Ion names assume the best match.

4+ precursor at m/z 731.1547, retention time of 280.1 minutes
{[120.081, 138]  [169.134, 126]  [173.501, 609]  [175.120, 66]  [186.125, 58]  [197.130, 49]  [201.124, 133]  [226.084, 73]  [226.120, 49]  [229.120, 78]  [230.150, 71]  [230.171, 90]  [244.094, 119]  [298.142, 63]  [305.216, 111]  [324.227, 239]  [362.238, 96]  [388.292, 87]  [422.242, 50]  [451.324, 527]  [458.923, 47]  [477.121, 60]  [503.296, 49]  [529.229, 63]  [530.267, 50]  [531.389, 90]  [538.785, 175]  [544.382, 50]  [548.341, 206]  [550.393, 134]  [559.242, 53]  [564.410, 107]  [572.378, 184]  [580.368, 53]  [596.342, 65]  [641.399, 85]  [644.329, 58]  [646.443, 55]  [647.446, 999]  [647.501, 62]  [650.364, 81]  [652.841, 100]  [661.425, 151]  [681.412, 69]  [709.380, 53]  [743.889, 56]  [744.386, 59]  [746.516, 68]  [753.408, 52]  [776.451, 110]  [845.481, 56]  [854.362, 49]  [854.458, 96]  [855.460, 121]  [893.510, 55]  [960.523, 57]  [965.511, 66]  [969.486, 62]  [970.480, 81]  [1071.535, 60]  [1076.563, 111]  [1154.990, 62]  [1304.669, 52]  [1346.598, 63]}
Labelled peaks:
y1: 451.324
y2: 550.393
y3: 647.446
y3++: 324.227
y4: 746.516
b2: 548.341
b3: 661.425
b4: 776.451
b7: 1076.563
b7++: 538.785
b9: 1304.669
b9++: 652.841
b10++: 709.380
b7-NH3++: 530.267
b9-NH3++: 644.329
b11-H2O++: 743.889
b11-NH3++: 744.386
internal-VP-CO: 169.134
internal-VP: 197.130
internal-LS: 201.124
internal-NE-H2O: 226.084
internal-LD: 229.120
internal-NE: 244.094
whole tag: 305.216
Best hit: DK[TMTpro]LDGNELDLSLSDLNEVPVK[TMTpro], probability 99%
Chemical formula: C115[13C]14H215N27[15N]4O44 | Calculated monoisotopic mass: 2920.5890 Da | Source protein: Leucine-rich repeat-containing protein 59 (Lrrc59, Q922Q8) | Location: 13-33 | Taxon: Mus musculus | Neutral mass: 2920.590 Da | Stretches of unproven order: D1-K2, G5-E7, L8-D9, S11-E17

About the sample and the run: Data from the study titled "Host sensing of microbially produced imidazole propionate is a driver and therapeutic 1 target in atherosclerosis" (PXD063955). Origin (species): Mus musculus. Enzyme: trypsin. Acquisition: HCD on Orbitrap Fusion.